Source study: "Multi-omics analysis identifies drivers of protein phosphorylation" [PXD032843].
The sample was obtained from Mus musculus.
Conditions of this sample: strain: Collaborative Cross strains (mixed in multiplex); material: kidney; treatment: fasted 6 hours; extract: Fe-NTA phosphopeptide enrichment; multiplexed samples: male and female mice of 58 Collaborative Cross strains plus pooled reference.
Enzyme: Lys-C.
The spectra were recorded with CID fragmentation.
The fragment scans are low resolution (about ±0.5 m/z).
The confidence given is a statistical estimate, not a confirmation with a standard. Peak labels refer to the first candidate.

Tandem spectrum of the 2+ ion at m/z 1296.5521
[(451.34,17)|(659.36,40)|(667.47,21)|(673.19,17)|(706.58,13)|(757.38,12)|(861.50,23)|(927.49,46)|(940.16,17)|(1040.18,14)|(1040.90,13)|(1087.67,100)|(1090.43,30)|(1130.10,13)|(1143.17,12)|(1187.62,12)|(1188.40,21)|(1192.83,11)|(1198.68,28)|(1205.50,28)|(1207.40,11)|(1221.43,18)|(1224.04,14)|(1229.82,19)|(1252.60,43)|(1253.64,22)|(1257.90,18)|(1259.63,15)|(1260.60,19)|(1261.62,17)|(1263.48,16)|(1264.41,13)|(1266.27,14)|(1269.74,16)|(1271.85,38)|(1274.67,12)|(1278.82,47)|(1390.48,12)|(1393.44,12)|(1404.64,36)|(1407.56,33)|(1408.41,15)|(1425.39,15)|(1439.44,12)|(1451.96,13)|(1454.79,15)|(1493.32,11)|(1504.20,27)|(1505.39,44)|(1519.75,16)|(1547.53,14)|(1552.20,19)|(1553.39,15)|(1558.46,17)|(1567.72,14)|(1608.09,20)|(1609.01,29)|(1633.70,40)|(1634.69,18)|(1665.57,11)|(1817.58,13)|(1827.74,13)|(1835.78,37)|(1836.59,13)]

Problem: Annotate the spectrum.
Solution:
451.34: y1
667.47: y3
927.49: y5
1087.67: y6
1404.64: y9
1519.75: y10
1633.70: y11
1835.78: y13
757.38: b4
1188.40: b8
1390.48: b10
1505.39: b11
1665.57: b12
659.36: b4-H3PO4
861.50: b6-H3PO4
1090.43: b8-H3PO4
1205.50: b9-H3PO4
1407.56: b11-H3PO4
1567.72: b12-H3PO4
1827.74: b14-H3PO4
1408.41: b11-H3PO4 M+1
1634.69: y11 M+1
1836.59: y13 M+1

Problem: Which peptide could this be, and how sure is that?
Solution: [TMTpro]-GS[Phospho]LDSDNDDSDC[Carbamidomethyl]PYSEK[TMTpro]
Probability: 99%

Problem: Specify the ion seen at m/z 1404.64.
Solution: Assignment for m/z 1404.64: y9, i.e. the last 9 residues (DSDCPYSEK), charge 1+.

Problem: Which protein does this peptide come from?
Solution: Electrogenic sodium bicarbonate cotransporter 1 (Slc4a4, O88343), residues 1025 to 1041.